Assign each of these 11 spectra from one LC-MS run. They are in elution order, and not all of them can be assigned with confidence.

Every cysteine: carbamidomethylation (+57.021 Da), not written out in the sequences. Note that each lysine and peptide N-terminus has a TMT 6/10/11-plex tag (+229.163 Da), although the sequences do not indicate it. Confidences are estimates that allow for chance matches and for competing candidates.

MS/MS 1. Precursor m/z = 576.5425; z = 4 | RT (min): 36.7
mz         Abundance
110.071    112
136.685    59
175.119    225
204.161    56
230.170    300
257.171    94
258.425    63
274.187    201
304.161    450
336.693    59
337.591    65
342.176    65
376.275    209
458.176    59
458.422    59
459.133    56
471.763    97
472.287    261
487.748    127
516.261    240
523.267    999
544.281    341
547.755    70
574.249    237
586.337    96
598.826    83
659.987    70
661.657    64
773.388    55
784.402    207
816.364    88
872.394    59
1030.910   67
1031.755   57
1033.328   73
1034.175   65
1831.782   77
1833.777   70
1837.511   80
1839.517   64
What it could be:
- DGNPGSDGPPGRDGQPGHK, toss-up
Neutral mass: 2302.141 Da
Peak annotations: 110.071 = imm. H | 230.170 = cleaved tag | 257.171 = y2++ | 376.275 = y1 | 516.261 = b3 | 872.394 = b7

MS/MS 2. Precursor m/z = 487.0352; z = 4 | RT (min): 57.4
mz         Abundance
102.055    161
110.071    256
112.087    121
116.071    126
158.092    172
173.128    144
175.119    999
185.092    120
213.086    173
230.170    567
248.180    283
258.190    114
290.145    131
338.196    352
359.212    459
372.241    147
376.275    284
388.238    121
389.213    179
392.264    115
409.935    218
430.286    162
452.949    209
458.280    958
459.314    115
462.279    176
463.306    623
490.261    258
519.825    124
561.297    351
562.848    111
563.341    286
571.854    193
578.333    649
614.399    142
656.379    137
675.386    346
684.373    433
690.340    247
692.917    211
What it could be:
- GRKPSASLEATVDR, near certain
Share of listed intensity explained: 40% | Bond coverage: 7 of 13 | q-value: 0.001 | Protein: Small ribosomal subunit protein mS31 (Mrps31, Q61733) | Location: 111-124 | Neutral mass: 1944.112 Da
Peak annotations: 102.055 = imm. E | 112.087 = imm. R-NH3 | 158.092 = y1-NH3 | 175.119 = y1 | 230.170 = cleaved tag | 290.145 = y2 | 389.213 = y3 | 392.264 = b3-NH3++ | 462.279 = b9+++ | 490.261 = y4 | 519.825 = b6-NH3++ | 561.297 = y5 | 562.848 = b7-H2O++ | 563.341 = b7-NH3++ | 571.854 = b7++ | 690.340 = y6 | 692.917 = b9++

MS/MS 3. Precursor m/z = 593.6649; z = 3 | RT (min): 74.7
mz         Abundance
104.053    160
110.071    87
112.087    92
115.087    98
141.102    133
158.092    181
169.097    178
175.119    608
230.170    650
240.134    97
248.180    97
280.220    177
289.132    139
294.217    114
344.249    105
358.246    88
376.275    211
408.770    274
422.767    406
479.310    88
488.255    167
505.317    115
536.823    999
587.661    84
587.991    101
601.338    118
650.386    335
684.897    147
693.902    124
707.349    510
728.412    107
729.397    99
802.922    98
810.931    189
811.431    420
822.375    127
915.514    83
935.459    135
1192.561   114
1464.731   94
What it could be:
- KQELDLNSSMR, near certain
Share of listed intensity explained: 65% | Bond coverage: 8 of 10 | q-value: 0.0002 | Protein: Protein PALS1 (Pals1, Q9JLB2) | Location: 76-86 | Neutral mass: 1777.973 Da
Peak annotations: 104.053 = imm. M | 112.087 = imm. R-NH3 | 158.092 = y1-NH3 | 175.119 = y1 | 230.170 = cleaved tag | 289.132 = y2-NH3 | 294.217 = b1++ | 358.246 = b2++ | 422.767 = b3++ | 479.310 = b4++ | 536.823 = b5++ | 587.661 = parent-H2O+++ | 587.991 = parent-NH3+++ | 650.386 = b7++ | 684.897 = b8-H2O++ | 693.902 = b8++ | 707.349 = y6 | 728.412 = b9-H2O++ | 822.375 = y7 | 935.459 = y8 | 1192.561 = y10

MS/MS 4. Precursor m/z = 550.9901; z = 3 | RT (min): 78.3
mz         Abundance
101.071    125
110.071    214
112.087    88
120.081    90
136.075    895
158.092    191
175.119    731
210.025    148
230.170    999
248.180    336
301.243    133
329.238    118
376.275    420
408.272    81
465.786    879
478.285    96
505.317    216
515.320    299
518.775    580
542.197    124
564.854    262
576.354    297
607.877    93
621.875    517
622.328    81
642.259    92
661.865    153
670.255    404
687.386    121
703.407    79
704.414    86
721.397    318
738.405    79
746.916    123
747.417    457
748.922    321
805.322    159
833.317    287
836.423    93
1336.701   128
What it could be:
- VKEDVVNYAR, near certain
Share of listed intensity explained: 54% | Bond coverage: 8 of 9 | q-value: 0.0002 | Protein: Unconventional myosin-VIIa (Myo7a, P97479) | Location: 1454-1463 | Neutral mass: 1649.948 Da
Peak annotations: 112.087 = imm. R-NH3 | 136.075 = imm. Y | 158.092 = y1-NH3 | 175.119 = y1 | 230.170 = cleaved tag | 301.243 = a1 | 329.238 = b1 | 408.272 = b3++ | 465.786 = b4++ | 515.320 = b5++ | 564.854 = b6++ | 621.875 = b7++ | 622.328 = y5 | 661.865 = y9++ | 703.407 = b8++ | 721.397 = y6 | 836.423 = y7

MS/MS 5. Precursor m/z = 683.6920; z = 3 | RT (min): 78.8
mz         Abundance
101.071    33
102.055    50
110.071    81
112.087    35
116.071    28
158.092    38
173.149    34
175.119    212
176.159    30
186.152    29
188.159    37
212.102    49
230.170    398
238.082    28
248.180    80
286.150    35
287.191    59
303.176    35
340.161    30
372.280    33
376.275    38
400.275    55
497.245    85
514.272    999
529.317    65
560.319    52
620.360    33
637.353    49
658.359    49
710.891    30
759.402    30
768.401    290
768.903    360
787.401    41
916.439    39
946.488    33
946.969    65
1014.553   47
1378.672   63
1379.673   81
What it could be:
- GLEEEEKFDPNQR, near certain
Share of listed intensity explained: 81% | Bond coverage: 11 of 12 | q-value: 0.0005 | Protein: ATP-dependent RNA helicase DHX29 (Dhx29, Q6PGC1) | Location: 249-261 | Neutral mass: 2048.054 Da
Peak annotations: 101.071 = imm. Q | 102.055 = imm. E | 112.087 = imm. R-NH3 | 158.092 = y1-NH3 | 175.119 = y1 | 212.102 = int. PN | 230.170 = cleaved tag | 286.150 = y2-NH3 | 287.191 = b1 | 303.176 = y2 | 340.161 = int. PNQ | 372.280 = a2 | 400.275 = b2 | 497.245 = y4-NH3 | 514.272 = y4 | 529.317 = b3 | 620.360 = int. KFD | 637.353 = b7++ | 658.359 = b4 | 710.891 = b8++ | 759.402 = b9-H2O++ | 768.401 = b9++ | 768.903 = b9++ isotope | 787.401 = b5 | 916.439 = b6

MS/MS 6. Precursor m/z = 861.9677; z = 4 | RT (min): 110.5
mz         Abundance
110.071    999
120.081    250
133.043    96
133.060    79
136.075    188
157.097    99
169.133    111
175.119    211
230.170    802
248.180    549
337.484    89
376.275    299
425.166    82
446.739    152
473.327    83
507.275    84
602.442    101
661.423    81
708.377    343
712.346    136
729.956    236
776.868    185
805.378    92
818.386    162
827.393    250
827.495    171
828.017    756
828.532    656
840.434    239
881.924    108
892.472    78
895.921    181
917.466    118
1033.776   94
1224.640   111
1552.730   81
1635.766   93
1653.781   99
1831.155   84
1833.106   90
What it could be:
- VYREDETATEETHPVSWKPEIIK, very likely
Share of listed intensity explained: 65% | Bond coverage: 9 of 22 | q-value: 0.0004 | Protein: Pleiotropic regulator 1 (Plrg1, Q922V4) | Location: 487-509 | Neutral mass: 3443.842 Da
Peak annotations: 110.071 = imm. H | 136.075 = imm. Y | 230.170 = cleaved tag | 376.275 = y1 | 446.739 = b5++ | 602.442 = y3 | 712.346 = b10++ | 729.956 = y8++ | 776.868 = b11++ | 818.386 = b12-H2O++ | 827.393 = b12++ | 827.495 = int. PVSWK | 828.017 = y10++ | 828.532 = y5 | 892.472 = b5 | 895.921 = b13++ | 1552.730 = b11 | 1635.766 = b12-H2O | 1653.781 = b12

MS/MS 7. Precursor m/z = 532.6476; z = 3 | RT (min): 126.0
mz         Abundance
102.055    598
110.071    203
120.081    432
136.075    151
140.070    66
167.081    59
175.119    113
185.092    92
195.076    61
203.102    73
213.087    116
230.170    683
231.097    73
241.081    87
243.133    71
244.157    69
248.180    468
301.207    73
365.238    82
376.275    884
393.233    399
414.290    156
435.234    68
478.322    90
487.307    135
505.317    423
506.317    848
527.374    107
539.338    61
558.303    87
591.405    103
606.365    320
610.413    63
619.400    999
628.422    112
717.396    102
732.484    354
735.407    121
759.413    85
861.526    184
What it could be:
- YLLLEETEK, near certain
Share of listed intensity explained: 74% | Bond coverage: 8 of 8 | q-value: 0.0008 | Neutral mass: 1594.921 Da
Peak annotations: 102.055 = imm. E | 136.075 = imm. Y | 203.102 = int. ET-CO | 213.087 = int. ET-H2O | 230.170 = cleaved tag | 231.097 = int. ET | 243.133 = int. LE | 244.157 = y2-H2O++ | 365.238 = a1 | 376.275 = y1 | 393.233 = b1 | 478.322 = a2 | 487.307 = y2-H2O | 505.317 = y2 | 506.317 = b2 | 591.405 = a3 | 606.365 = y3 | 619.400 = b3 | 717.396 = y4-H2O | 732.484 = b4 | 735.407 = y4 | 861.526 = b5

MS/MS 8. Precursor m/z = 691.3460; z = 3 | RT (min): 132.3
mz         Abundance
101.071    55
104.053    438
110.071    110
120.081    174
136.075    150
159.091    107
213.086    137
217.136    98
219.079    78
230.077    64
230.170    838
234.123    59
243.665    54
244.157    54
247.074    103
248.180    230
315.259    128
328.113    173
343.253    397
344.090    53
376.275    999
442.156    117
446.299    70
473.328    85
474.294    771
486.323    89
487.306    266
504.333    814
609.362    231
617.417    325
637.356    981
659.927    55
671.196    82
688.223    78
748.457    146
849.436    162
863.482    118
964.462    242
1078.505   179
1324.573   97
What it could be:
- LMYPDDNMDMLQK, near certain
Share of listed intensity explained: 88% | Bond coverage: 11 of 12 | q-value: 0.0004 | Protein: Ankyrin repeat and LEM domain-containing protein 2 (Ankle2, Q6P1H6) | Location: 390-402 | Neutral mass: 2071.016 Da
Peak annotations: 101.071 = imm. Q | 104.053 = imm. M | 136.075 = imm. Y | 213.086 = int. PD | 219.079 = int. MD-CO | 230.077 = int. DN | 230.170 = cleaved tag | 244.157 = y2-NH3++ | 247.074 = int. MD | 315.259 = a1 | 328.113 = int. PDD | 343.253 = b1 | 376.275 = y1 | 442.156 = int. PDDN | 446.299 = a2 | 474.294 = b2 | 486.323 = y2-H2O | 487.306 = y2-NH3 | 504.333 = y2 | 609.362 = a3 | 617.417 = y3 | 637.356 = b3 | 688.223 = int. PDDNMD | 748.457 = y4 | 849.436 = b5 | 863.482 = y5 | 964.462 = b6 | 1078.505 = b7 | 1324.573 = b9

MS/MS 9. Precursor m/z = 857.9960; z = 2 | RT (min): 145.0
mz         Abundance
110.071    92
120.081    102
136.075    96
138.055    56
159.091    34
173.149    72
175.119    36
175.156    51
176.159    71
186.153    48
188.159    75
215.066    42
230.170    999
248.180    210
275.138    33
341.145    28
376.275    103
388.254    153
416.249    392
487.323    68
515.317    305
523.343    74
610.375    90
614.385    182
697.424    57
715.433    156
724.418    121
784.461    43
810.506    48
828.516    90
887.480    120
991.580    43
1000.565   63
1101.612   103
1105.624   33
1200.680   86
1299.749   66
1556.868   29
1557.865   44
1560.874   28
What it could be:
- WVVTLYNSKF, near certain
Share of listed intensity explained: 77% | Bond coverage: 8 of 9 | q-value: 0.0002 | Protein: Dehydrogenase/reductase SDR family member 1 (Dhrs1, Q99L04) | Location: 304-313 | Neutral mass: 1713.977 Da
Peak annotations: 120.081 = imm. F | 136.075 = imm. Y | 159.091 = imm. W | 230.170 = cleaved tag | 388.254 = a1 | 416.249 = b1 | 487.323 = a2 | 515.317 = b2 | 523.343 = y2 | 610.375 = y3 | 614.385 = b3 | 697.424 = b4-H2O | 715.433 = b4 | 724.418 = y4 | 810.506 = b5-H2O | 828.516 = b5 | 887.480 = y5 | 991.580 = b6 | 1000.565 = y6 | 1101.612 = y7 | 1105.624 = b7 | 1200.680 = y8 | 1299.749 = y9

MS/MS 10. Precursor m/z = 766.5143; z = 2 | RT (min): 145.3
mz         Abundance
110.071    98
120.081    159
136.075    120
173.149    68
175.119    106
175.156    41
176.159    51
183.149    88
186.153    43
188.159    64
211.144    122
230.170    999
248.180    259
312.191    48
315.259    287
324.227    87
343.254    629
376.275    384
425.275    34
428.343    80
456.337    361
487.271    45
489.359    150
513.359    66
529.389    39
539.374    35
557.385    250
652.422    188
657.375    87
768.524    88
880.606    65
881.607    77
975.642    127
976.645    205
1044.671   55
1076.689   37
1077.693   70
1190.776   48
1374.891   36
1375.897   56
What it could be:
- LITPIIYIK, near certain
Share of listed intensity explained: 71% | Bond coverage: 6 of 8 | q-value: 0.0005 | Protein: Glycogen synthase kinase-3 alpha (Gsk3a, Q2NL51) | Location: 214-222 | Neutral mass: 1531.014 Da
Peak annotations: 136.075 = imm. Y | 183.149 = int. PI-CO | 211.144 = int. PI | 230.170 = cleaved tag | 312.191 = int. ITP | 315.259 = a1 | 324.227 = int. PII | 343.254 = b1 | 376.275 = y1 | 425.275 = int. ITPI | 428.343 = a2 | 456.337 = b2 | 489.359 = y2 | 529.389 = a3 | 539.374 = b3-H2O | 557.385 = b3 | 652.422 = y3 | 880.606 = b6 | 975.642 = y6 | 1076.689 = y7

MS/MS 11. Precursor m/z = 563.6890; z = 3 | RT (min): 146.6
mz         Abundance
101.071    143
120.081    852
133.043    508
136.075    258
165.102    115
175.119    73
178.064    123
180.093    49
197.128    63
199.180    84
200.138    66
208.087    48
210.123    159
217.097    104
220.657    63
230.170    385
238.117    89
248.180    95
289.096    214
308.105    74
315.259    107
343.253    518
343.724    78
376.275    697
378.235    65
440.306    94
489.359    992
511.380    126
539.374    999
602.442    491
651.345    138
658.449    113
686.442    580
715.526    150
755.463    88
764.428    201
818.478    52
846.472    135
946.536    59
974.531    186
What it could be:
- LPVFCQLILK, near certain
Share of listed intensity explained: 80% | Bond coverage: 9 of 9 | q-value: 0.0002 | Protein: Inverted formin-2 (Inf2, Q0GNC1) | Location: 787-796 | Neutral mass: 1688.045 Da
Peak annotations: 101.071 = imm. Q | 120.081 = imm. F | 133.043 = imm. C(cam) | 197.128 = int. PV | 230.170 = cleaved tag | 289.096 = int. CQ | 308.105 = int. FC | 315.259 = a1 | 343.253 = b1 | 376.275 = y1 | 440.306 = b2 | 489.359 = y2 | 511.380 = a3 | 539.374 = b3 | 602.442 = y3 | 658.449 = a4 | 686.442 = b4 | 715.526 = y4 | 818.478 = a5 | 846.472 = b5 | 946.536 = a6 | 974.531 = b6

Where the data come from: Sample species: Mus musculus. Conditions of this sample: material: primary lung fibroblasts; tmt channels: control, hypoosmotic, hyperosmotic, low temperature, high temperature (duplicates) mixed in one run. Protein cleavage by trypsin. Instrument: Q Exactive, HCD.